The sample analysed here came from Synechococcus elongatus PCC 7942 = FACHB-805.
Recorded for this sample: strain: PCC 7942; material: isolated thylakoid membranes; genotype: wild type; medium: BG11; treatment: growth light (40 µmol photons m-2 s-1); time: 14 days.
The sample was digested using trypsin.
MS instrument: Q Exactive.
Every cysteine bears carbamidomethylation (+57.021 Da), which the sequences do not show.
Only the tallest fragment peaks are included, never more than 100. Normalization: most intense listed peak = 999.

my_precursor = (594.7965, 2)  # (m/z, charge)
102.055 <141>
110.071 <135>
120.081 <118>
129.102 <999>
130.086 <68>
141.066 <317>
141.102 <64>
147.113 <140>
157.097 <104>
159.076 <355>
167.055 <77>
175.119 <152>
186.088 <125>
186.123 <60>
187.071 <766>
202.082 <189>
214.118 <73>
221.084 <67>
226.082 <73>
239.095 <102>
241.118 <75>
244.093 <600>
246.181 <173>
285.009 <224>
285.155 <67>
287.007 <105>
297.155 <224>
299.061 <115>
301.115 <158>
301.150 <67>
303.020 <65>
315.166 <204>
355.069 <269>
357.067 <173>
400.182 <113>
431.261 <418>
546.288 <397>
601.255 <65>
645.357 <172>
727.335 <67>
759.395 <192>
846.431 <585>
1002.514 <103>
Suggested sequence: GEGVSNVDGQVK (0.99)
Mass error: +0.2 ppm
Matched intensity: 70%
Bond coverage: 9 of 11
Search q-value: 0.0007
Observed mass: 1187.578 Da
Order not fixed by the main ion series: G1-E2, G9-Q10
Identified fragments:
  129.102 y1-18
  187.071 b2
  244.093 b3
  846.431 y8
  431.261 y4
  546.288 y5
  159.076 a2
  759.395 y7
  202.082 internal SN
  246.181 y2
  645.357 y6
  301.115 internal DGQ
  102.055 E immonium
  147.113 y1
  186.088 internal GQ
  400.182 internal VDGQ
  157.097 internal GV
  1002.514 y10
  214.118 internal NV
  226.082 b3-18
  130.086 y1-17
  301.150 internal VSN
  285.155 internal GQV
  186.123 internal NV-28